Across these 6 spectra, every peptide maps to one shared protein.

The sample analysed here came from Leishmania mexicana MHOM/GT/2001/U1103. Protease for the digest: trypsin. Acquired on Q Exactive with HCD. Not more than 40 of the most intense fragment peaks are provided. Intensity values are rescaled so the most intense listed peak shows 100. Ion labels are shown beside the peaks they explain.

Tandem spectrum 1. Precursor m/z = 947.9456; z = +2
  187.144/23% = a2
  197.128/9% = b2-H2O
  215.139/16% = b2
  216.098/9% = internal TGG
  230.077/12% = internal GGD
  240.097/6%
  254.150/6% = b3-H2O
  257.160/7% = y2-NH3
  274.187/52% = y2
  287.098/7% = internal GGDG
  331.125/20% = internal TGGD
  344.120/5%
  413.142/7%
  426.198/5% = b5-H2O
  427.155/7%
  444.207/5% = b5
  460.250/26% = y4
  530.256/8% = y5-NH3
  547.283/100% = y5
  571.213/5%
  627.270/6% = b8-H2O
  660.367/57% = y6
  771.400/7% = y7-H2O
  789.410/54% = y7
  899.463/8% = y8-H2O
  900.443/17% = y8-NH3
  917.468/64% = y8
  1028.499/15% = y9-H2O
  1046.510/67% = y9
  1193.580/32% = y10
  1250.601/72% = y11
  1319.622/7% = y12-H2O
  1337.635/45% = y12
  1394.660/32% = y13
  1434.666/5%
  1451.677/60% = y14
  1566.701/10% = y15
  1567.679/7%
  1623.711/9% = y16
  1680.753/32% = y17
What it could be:
1. LTGGDGGSGFEQEISGEVR - confident

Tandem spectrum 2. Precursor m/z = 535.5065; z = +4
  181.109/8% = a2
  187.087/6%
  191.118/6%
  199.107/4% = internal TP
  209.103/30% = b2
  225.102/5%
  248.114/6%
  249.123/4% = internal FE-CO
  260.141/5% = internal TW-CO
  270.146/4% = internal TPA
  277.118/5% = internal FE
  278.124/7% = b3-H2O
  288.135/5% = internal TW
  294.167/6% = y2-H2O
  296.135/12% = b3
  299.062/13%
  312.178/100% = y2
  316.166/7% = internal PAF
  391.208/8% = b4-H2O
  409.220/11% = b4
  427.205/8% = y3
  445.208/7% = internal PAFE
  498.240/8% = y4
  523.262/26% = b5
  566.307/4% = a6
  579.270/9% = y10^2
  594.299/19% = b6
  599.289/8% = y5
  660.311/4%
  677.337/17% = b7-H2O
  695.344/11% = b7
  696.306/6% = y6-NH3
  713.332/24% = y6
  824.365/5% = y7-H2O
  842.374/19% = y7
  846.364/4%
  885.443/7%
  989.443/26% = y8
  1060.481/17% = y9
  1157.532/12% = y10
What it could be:
1. HASLNATWTPAFENTADHR - confident

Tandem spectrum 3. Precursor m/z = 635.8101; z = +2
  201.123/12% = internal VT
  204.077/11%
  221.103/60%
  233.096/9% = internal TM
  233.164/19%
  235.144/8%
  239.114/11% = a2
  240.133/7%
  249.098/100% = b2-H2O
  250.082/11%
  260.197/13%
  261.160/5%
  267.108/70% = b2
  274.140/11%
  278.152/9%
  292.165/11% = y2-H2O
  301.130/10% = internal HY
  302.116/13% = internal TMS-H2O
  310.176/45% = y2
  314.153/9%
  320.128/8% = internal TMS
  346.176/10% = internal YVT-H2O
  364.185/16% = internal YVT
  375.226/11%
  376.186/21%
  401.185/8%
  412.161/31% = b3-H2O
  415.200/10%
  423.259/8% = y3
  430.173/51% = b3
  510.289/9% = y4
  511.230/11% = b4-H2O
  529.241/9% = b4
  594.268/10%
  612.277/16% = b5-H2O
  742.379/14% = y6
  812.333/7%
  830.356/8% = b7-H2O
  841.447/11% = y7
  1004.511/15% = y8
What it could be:
1. EHYVTMSIYK - confident

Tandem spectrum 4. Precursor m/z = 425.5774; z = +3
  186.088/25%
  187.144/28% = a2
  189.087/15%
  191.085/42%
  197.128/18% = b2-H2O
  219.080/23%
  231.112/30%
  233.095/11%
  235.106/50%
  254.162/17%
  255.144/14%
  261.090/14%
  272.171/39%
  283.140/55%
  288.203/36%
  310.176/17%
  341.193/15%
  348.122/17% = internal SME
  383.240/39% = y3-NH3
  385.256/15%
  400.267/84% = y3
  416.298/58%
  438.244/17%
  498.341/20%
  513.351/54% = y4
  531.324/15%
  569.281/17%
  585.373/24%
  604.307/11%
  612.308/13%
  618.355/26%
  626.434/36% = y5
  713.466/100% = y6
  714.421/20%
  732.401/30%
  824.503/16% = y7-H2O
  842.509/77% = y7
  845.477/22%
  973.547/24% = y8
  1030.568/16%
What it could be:
1. ITSMESLLPRK - confident

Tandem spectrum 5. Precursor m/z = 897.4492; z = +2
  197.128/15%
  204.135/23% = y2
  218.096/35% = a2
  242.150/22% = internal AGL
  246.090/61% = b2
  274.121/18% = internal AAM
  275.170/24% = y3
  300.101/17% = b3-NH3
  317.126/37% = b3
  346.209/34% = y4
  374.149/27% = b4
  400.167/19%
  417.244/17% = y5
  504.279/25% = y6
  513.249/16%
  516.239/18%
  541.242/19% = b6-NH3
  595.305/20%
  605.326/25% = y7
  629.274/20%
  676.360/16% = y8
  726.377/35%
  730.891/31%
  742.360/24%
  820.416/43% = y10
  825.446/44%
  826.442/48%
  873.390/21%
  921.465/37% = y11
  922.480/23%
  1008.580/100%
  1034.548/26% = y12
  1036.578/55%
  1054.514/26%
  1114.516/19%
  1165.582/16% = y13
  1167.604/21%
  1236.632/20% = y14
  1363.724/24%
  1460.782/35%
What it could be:
1. NMAGLAAMLTGSATSAAAGK - confident

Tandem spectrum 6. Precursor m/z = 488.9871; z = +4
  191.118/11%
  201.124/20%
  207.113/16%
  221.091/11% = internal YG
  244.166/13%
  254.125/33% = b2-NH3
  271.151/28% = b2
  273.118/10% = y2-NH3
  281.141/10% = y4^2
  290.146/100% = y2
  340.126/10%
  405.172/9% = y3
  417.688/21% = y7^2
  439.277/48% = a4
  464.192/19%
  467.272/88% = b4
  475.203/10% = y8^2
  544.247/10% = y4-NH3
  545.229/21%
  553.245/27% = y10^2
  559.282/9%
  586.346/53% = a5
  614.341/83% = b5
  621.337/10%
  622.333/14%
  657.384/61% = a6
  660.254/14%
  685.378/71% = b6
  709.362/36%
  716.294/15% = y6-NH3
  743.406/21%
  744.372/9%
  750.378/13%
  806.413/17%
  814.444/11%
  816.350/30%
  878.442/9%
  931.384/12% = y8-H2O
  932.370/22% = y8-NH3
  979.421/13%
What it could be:
1. NRPVFAYGVDTGDRDDR - confident

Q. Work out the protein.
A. Uncharacterized protein (LMXM_11_0740, E9ANL9).

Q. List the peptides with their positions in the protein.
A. LTGGDGGSGFEQEISGEVR (41-59), NRPVFAYGVDTGDRDDR (60-76), NMAGLAAMLTGSATSAAAGK (92-111), ITSMESLLPRK (197-207), HASLNATWTPAFENTADHR (208-226), EHYVTMSIYK (335-344).

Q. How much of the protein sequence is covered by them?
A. They cover 96 of 442 residues (22%).